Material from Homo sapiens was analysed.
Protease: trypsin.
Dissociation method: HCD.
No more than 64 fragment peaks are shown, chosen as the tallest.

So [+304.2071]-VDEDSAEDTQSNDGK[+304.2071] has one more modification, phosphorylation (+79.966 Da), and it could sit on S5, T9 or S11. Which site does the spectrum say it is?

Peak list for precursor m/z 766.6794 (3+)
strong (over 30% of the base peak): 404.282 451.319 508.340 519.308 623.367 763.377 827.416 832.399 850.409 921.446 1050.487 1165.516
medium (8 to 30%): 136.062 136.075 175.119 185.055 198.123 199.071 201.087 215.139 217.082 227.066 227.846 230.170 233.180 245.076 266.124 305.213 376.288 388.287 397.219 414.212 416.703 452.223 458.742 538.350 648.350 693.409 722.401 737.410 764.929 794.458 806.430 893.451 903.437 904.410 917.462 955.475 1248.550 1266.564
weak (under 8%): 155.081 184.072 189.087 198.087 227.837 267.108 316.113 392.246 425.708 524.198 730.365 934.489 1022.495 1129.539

Position of the modification: S11. Written out: [+304.2071]-VDEDSAEDTQS[+79.9663]NDGK[+304.2071]. The observation of y5 at 904.410 and b9 at 1266.564 is consistent with S11 and inconsistent with T9. The assignment to S11 agrees with b5 at 850.409, b6 at 921.446 and b7 at 1050.487, while the assignment to S5 does not.

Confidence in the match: secure, 99%
Peak annotations: y1 451.319; y2 508.340; y3 623.367; y4 737.410; y5 904.410; y8 1248.550; b1 404.282; b2 519.308; b3 648.350; b4 763.377; b5 850.409; b6 921.446; b7 1050.487; b8 1165.516; b9 1266.564; y5-H3PO4 806.430; y6-H3PO4 934.489; b5-H2O 832.399; b6-H2O 903.437; a1 376.288; a6 893.451; a7 1022.495; internal-DT-CO 189.087; internal-DT-H2O 199.071; internal-AE 201.087; internal-DT 217.082; internal-DE-H2O 227.066; internal-DE 245.076; internal-AED 316.113; intact tag 305.213